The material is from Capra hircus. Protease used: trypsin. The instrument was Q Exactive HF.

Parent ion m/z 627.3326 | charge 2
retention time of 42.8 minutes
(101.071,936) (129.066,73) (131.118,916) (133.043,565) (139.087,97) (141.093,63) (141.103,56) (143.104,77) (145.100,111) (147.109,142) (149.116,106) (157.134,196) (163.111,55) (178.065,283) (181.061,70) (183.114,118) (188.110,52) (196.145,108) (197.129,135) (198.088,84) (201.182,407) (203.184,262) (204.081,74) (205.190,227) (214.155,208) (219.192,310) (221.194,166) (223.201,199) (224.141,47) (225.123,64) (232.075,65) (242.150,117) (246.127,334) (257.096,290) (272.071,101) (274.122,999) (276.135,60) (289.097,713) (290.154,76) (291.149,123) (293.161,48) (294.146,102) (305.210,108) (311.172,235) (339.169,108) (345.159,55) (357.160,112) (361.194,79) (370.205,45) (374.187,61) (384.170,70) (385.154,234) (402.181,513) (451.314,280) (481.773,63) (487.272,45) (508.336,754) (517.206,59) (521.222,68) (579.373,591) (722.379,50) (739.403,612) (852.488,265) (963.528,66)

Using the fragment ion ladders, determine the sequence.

The precursor ion (m/z 627.3326, charge 2+) has a neutral mass of 1252.651 Da.

y series from the C-terminal end, starting value H2O + H+ (19.018):
y1 451.314: +432.296 = K(+304.21)
y2 508.336: +57.022 = G
y3 579.373: +71.037 = A
y4 739.403: +160.030 = C(+57.02)
y5 852.488: +113.085 = L/I
Gap between the last y ion and the whole peptide (MH+): 401.17 = an open gap

The b ladder begins at 1.007 (a proton) and is read from the N-terminus:
b2 274.122: +273.115 = a mass that would fit C(+57.02) + L/I, or S + W
b3 402.181: +128.059 = Q

Result: <273.115>QLC(+57.02)AGK(+304.21), incomplete where a mass is shown. Each L may be isoleucine.

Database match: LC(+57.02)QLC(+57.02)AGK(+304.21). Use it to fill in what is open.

273.115 = LC(+57.02) (calculated 273.115)
Calculated mass 1252.657 Da; observed 1252.651 Da.

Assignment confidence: 99%
Identified fragments: 451.314 (y1); 508.336 (y2); 579.373 (y3); 739.403 (y4); 370.205 (y4²⁺); 852.488 (y5); 274.122 (b2); 402.181 (b3); 722.379 (y4-NH3); 963.528 (y6-NH3); 384.170 (b3-H2O); 385.154 (b3-NH3); 246.127 (a2); 374.187 (a3); 289.097 (int. C(+57.02)AG); 345.159 (int. LC(+57.02)A); 101.071 (imm Q); 133.043 (imm C(cam)); 305.210 (cleaved tag)